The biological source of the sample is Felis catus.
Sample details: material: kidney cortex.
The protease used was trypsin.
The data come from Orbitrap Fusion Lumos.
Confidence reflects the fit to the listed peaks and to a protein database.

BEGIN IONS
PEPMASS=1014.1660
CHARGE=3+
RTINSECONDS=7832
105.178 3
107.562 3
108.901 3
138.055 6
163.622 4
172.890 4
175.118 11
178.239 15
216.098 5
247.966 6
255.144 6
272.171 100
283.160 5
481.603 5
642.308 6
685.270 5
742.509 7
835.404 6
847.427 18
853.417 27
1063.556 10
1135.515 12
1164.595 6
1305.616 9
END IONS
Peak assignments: 175.118 -> y1, 216.098 -> TN internal, 255.144 -> y2-NH3, 272.171 -> y2, 642.308 -> PLTNTD internal, 835.404 -> b7-H2O, 847.427 -> y7, 853.417 -> b7, 1063.556 -> b9, 1135.515 -> y9, 1164.595 -> b10, 1305.616 -> y11
Best hit: VYADRFTPLTNTDVAAGLC[Carbamidomethyl]QPYLSDPR
Probability correct: 0.90
Molecular formula: C134H206N36O43S
Calculated mass: 3039.4760 Da
Precursor mass error: +0.0 ppm
Share of listed intensity explained: 77%
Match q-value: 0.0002
Neutral mass: 3039.476 Da